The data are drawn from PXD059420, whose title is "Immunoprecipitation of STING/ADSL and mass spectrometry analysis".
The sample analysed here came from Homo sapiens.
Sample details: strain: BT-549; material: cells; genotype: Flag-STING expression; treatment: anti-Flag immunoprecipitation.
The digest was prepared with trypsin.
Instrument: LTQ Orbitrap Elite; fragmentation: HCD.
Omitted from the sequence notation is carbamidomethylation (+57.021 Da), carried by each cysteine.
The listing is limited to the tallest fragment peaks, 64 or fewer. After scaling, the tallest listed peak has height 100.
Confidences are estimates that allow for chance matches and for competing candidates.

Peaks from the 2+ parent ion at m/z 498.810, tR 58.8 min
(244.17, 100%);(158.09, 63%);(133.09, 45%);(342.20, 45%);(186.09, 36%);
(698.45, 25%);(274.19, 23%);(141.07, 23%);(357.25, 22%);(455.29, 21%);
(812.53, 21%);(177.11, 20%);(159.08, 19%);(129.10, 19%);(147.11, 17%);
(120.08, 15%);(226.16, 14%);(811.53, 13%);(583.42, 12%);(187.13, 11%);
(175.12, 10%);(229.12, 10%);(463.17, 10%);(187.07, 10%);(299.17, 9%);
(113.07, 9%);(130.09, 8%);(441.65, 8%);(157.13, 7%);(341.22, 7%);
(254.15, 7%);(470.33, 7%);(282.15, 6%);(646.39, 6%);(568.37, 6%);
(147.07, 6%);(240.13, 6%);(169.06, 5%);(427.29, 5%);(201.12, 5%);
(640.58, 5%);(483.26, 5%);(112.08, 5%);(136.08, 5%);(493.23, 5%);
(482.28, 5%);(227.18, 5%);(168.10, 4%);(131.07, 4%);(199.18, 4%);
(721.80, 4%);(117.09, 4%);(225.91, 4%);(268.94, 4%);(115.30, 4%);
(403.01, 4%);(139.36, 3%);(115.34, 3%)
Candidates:
- NALDLLLPK: 0.99
PTMs: none; Monoisotopic mass: 995.6015 Da; Explained intensity: 57%; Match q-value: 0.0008; Protein match: Adenylosuccinate lyase (ADSL, P30566); Protein positions: 126-134; Observed mass: 995.605 Da; Residues the ladder does not order: N1-A2
Matched peaks:
(244.17, 100%) "y2";(158.09, 63%) "a2";(133.09, 45%) "?";(342.20, 45%) "internal LDL";(186.09, 36%) "b2";
(698.45, 25%) "y6";(274.19, 23%) "?";(141.07, 23%) "?";(357.25, 22%) "y3";(455.29, 21%) "internal LDLL";
(812.53, 21%) "?";(177.11, 20%) "?";(159.08, 19%) "?";(129.10, 19%) "y1-H2O";(147.11, 17%) "y1";
(120.08, 15%) "?";(226.16, 14%) "y2-H2O";(811.53, 13%) "y7";(583.42, 12%) "y5";(187.13, 11%) "?";
(175.12, 10%) "?";(229.12, 10%) "internal LD";(463.17, 10%) "?";(187.07, 10%) "?";(299.17, 9%) "b3";
(113.07, 9%) "?";(130.09, 8%) "y1-NH3";(441.65, 8%) "?";(157.13, 7%) "?";(341.22, 7%) "?";
(254.15, 7%) "?";(470.33, 7%) "y4";(282.15, 6%) "b3-NH3";(646.39, 6%) "?";(568.37, 6%) "?";
(147.07, 6%) "?";(240.13, 6%) "?";(169.06, 5%) "b2-NH3";(427.29, 5%) "?";(201.12, 5%) "internal LD-CO";
(640.58, 5%) "?";(483.26, 5%) "?";(112.08, 5%) "?";(136.08, 5%) "?";(493.23, 5%) "?";
(482.28, 5%) "?";(227.18, 5%) "internal LL";(168.10, 4%) "?";(131.07, 4%) "?";(199.18, 4%) "internal LL-CO";
(721.80, 4%) "?";(117.09, 4%) "?";(225.91, 4%) "?";(268.94, 4%) "?";(115.30, 4%) "?";
(403.01, 4%) "?";(139.36, 3%) "?";(115.34, 3%) "?"